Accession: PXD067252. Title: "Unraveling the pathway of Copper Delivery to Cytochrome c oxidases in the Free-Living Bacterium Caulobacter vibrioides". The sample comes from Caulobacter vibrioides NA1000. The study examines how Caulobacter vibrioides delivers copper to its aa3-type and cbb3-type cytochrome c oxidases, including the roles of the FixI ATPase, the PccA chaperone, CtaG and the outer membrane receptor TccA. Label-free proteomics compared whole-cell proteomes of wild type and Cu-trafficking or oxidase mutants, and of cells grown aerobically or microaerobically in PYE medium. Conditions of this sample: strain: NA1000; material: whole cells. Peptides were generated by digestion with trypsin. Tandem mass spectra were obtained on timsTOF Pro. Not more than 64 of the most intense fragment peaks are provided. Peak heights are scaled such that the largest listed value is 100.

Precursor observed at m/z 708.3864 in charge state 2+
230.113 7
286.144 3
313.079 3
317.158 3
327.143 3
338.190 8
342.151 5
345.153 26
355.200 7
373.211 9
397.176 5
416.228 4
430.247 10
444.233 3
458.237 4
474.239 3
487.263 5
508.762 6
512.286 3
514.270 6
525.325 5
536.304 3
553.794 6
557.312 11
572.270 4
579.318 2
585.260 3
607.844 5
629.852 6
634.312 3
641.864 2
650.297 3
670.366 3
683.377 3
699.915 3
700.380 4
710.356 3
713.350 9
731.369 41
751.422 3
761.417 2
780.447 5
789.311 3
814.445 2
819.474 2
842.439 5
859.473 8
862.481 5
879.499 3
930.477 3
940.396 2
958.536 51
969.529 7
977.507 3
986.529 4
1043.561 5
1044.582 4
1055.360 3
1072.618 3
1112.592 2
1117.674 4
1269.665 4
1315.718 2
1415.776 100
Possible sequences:
* TGWIVKPFNPEK (0.99)
Molecular formula: C68H102N16O17
Monoisotopic mass: 1414.7609 Da
Precursor mass error: -1.9 ppm
Share of listed intensity explained: 42%
Protein match: Chemotaxis receiver domain protein cheYI (cheYI, A0A0H3C4N9)
Termini: one end was not made by the enzyme
Residues the ladder does not order: T1-W3, F8-N9, P10-E11
Peak assignments: a3 = 317.158, b3-H2O = 327.143, b3 = 345.153, y3-H2O = 355.200, y3 = 373.211, b4 = 458.237, int. KPFN = 487.263, y9^2+ = 536.304, b5 = 557.312, int. PFNPE = 585.260, y5 = 634.312, y6-H2O = 713.350, y6 = 731.369, y7-NH3 = 842.439, y7 = 859.473, y8 = 958.536, b9 = 1043.561, b11 = 1269.665